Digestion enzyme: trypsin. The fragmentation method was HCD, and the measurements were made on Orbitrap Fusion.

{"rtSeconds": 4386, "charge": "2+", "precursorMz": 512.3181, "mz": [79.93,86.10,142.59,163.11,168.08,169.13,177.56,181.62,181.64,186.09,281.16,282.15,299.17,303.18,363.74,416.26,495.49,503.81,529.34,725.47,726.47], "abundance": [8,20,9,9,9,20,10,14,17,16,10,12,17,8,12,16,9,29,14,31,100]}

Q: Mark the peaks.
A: 725.47 [y7] | 86.10 [L/I immonium] | 299.17 [b3] | 416.26 [y4] | 186.09 [b2] | 529.34 [y5] | 282.15 [b3-NH3] | 281.16 [b3-H2O] | 168.08 [b2-H2O] | 303.18 [y3]

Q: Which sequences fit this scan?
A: QGLPVILAGR (0.99)